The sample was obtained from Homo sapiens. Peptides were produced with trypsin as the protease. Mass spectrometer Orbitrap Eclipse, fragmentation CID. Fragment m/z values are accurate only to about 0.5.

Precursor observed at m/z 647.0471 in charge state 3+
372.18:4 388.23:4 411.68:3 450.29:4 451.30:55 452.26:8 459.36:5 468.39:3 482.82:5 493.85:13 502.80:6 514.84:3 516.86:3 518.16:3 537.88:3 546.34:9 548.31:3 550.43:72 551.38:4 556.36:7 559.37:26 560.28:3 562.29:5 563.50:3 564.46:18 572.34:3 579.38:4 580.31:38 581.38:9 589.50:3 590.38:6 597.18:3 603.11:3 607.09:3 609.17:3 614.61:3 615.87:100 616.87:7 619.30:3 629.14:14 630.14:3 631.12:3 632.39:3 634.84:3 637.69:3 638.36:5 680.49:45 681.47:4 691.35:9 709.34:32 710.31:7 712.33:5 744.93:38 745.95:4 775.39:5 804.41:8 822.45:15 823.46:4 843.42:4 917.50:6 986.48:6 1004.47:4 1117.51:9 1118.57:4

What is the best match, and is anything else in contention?
[+304.2071]-QEEILSILEEK[+304.2071]
Confidence: secure, 99%

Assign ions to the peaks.
451.30: y1 +K[+304.2071]
580.31: y2 +E
709.34: y3 +E
822.45: y4 +L
468.39: y5++ +I
691.35: b3 +[+304.2071]-QEE
917.50: b5 +IL
1117.51: b7 +SI
615.87: b8++ +L
680.49: b9++ +E
744.93: b10++ +E
986.48: b6-H2O
493.85: b6-H2O++
550.43: b7-H2O++
559.37: b7++ or y7-H2O++
452.26: y1 iso1
581.38: y2 iso1
710.31: y3 iso1
823.46: y4 iso1
1118.57: b7 iso1

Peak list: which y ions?
y1, y2, y3, y4 and y5.

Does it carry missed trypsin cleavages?
No missed cleavages.

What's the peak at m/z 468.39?
The peak at m/z 468.39 is the ion y5++, which here means the last 5 residues (ILEEK), charge 2+.